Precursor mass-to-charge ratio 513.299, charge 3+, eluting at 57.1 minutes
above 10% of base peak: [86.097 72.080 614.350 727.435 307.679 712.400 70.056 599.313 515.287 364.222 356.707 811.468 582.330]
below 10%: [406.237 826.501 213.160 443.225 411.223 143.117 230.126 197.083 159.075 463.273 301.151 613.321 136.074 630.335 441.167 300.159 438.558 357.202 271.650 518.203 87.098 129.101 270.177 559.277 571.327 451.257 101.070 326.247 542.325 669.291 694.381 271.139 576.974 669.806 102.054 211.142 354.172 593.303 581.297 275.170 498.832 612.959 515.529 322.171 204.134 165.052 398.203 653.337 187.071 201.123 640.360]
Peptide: TGAAAAVGLVLPELAGK
Probability correct: 99%
Competing matches: -
Mods: none; Formula: C69H120N18O21; Share of listed intensity explained: 66%; Backbone bonds with an ion: 9 of 16; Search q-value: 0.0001; From protein: Glyceraldehyde-3-phosphate dehydrogenase (gap, G4T2L6); Position in protein: 213-229; Protein's organism: Methylotuvimicrobium alcaliphilum; Observed mass: 1536.875 Da; Residues whose order the peaks leave open: T1-G2, V7-G8, P12-L14, G16-K17
Fragment assignments: 204.134 y2 | 275.170 y3 | 614.350 y6 | 307.679 y6 2+ | 727.435 y7 | 364.222 y7 2+ | 826.501 y8 | 159.075 b2 | 301.151 b4 | 443.225 b6 | 599.313 b8 | 712.400 b9 | 811.468 b10 | 129.101 y1-H2O | 354.172 b5-H2O | 581.297 b8-H2O | 694.381 b9-H2O | 211.142 int(LP) | 213.160 int(LV) | 271.139 int(GAAA) | 411.223 int(PELA) | 72.080 V immonium | 86.097 L/I immonium | 102.054 E immonium

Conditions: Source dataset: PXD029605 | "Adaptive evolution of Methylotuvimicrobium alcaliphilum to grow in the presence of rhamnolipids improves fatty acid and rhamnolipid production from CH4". Sample source (organism): Methylotuvimicrobium alcaliphilum 20Z. Recorded for this sample: material: cells; medium: Pi medium with methane. The proteins were cleaved with trypsin. The experiment used 6550 iFunnel Q-TOF LC/MS as its mass spectrometer.